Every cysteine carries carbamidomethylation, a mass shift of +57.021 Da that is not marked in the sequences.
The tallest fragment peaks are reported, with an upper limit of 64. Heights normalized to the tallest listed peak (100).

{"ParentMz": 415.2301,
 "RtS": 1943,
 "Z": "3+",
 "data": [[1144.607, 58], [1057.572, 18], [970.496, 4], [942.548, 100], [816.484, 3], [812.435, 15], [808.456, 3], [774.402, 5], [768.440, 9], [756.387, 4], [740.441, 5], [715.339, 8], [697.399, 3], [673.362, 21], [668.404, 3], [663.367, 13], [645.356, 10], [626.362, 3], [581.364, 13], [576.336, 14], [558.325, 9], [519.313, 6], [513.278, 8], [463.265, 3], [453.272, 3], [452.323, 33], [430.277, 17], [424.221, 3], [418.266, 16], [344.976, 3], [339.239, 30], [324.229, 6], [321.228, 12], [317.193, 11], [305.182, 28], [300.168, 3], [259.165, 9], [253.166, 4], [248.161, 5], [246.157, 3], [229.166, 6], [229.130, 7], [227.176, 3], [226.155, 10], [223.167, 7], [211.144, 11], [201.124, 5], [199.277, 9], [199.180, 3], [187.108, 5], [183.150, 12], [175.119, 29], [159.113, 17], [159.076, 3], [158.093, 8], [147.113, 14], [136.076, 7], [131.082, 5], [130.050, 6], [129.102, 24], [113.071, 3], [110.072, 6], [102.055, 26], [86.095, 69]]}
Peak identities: 175.119 -> y1 | 246.157 -> y2 | 317.193 -> y3 | 430.277 -> y4 | 673.362 -> y6 | 942.548 -> y8 | 1057.572 -> y9 | 1144.607 -> y10 | 187.108 -> b2 | 158.093 -> y1-17 | 229.130 -> y2-17 | 300.168 -> y3-17 | 812.435 -> y7-17 | 463.265 -> y8-17^2 | 159.113 -> a2 | 513.278 -> internal LRNE | 86.095 -> imm. L/I | 102.055 -> imm. E
Assignment: VSDLRNELAAR, probability 0.99
Mods: none
Chemical formula: C51H90N18O18
Monoisotopic mass: 1242.6680 Da
Explained intensity: 51%
Bonds covered: 8 of 10
Taxon: Schistosoma mansoni
Neutral mass: 1242.668 Da
Order not fixed by the main ion series: L4-R5, N6-E7

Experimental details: Sample: Schistosoma mansoni. Conditions of this sample: material: esophageal fragment; time: adult, 45 days after mouse infection. Protease for the digest: trypsin.